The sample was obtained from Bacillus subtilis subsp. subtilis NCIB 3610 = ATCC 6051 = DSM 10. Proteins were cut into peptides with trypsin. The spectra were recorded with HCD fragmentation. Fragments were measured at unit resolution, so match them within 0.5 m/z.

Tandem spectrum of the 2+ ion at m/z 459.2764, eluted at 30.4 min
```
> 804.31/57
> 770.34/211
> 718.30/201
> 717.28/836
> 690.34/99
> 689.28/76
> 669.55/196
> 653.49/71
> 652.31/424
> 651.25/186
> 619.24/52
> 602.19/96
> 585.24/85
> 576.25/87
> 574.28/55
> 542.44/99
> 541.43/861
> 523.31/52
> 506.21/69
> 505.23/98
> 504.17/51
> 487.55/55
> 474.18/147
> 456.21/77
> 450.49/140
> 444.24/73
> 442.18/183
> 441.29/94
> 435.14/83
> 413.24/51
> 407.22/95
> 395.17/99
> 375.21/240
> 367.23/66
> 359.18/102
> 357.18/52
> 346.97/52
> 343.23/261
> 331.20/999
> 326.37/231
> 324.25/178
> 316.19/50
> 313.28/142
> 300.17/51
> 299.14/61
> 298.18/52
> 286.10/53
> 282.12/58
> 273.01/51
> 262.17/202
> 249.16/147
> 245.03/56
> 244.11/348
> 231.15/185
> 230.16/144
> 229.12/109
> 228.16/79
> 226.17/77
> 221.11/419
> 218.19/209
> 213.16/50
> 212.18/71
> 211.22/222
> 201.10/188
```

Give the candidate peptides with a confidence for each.
#1 FTQPIIAK (prob. 99%)

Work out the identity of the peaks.
  201.10 y2-NH3
  218.19 y2
  221.11 a2
  231.15 b2-H2O
  249.16 b2
  313.28 y3-H2O
  331.20 y3
  359.18 b3-H2O
  444.24 y4
  450.49 parent-H2O++
  456.21 b4-H2O
  474.18 b4
  541.43 y5
  542.44 y5 M+1
  669.55 y6
  770.34 y7

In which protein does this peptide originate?
Polyketide synthase PksJ (pksJ, P40806), residues 3321 to 3328.

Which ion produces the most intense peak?
It is y3 at m/z 331.20: the last 3 residues (IAK), charge 1+.